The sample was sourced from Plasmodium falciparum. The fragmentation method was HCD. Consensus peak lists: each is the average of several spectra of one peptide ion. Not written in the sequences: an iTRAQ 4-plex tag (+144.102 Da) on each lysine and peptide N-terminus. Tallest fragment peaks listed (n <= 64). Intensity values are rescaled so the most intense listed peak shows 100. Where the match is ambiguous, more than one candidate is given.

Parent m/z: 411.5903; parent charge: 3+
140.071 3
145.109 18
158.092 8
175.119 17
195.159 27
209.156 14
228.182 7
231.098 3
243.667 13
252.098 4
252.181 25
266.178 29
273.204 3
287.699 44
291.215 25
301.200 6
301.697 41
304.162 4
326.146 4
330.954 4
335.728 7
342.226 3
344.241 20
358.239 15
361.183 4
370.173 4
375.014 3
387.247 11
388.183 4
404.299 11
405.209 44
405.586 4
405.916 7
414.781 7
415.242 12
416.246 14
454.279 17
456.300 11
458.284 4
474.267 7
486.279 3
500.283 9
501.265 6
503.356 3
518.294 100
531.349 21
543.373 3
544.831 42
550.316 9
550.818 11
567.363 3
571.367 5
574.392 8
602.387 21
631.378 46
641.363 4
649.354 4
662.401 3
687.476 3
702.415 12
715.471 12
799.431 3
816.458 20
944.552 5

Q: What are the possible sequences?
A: KNALLTER
Assignment confidence: 99%

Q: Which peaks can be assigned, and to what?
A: 518.294 y4 | 631.378 y5 | 405.209 y3 | 301.697 b3²⁺ | 266.178 b2²⁺ | 602.387 b3 | 531.349 b2 | 816.458 y7 | 145.109 tag ion | 175.119 y1 | 358.239 b4²⁺ | 209.156 b1²⁺ | 702.415 y6 | 715.471 b4 | 456.300 b6-H2O²⁺ | 500.283 y4-H2O | 574.392 a3 | 158.092 y1-NH3 | 405.916 prec-NH3³⁺ | 414.781 b5²⁺ | 501.265 y4-NH3 | 304.162 y2 | 388.183 y3-NH3 | 405.586 prec-H2O³⁺ | 687.476 a4 | 799.431 y7-NH3 | 231.098 int. TE | 503.356 a2

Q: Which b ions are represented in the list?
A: b1, b2, b3, b4 and b5.

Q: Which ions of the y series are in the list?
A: y1, y2, y3, y4, y5, y6 and y7.

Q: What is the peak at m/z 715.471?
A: The ion b4 accounts for m/z 715.471: the first 4 residues (KNAL), charge 1+.